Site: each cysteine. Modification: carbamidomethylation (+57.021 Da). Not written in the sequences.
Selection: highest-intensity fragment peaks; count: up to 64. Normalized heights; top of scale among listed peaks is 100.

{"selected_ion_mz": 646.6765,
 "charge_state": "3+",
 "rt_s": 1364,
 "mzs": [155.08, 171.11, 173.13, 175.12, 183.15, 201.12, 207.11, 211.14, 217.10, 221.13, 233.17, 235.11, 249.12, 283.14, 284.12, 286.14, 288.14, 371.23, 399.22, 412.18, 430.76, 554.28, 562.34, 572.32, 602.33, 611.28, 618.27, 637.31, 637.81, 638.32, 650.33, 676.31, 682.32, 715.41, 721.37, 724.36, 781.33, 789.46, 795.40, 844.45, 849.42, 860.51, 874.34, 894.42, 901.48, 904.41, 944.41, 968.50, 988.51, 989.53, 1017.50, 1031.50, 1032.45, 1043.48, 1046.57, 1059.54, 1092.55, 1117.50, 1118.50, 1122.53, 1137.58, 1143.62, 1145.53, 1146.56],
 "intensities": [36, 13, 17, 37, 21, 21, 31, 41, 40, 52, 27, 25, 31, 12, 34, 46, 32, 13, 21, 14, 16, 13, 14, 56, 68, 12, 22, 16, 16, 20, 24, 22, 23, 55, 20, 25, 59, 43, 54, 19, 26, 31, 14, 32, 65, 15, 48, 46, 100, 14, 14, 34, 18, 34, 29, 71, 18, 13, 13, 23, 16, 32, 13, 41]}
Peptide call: unassigned
Neutral mass: 1937.008 Da

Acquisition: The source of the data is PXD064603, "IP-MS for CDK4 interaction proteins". The biological source of the sample is Homo sapiens. Sample details: strain: HEK-293T; material: cells; genotype: Flag empty vector; treatment: anti-Flag immunoprecipitation; time: 48 h after transfection; extract: Flag M2-agarose pull-down, SDS-PAGE. Protein cleavage by trypsin. How were the spectra acquired? On Orbitrap Fusion Lumos, using HCD.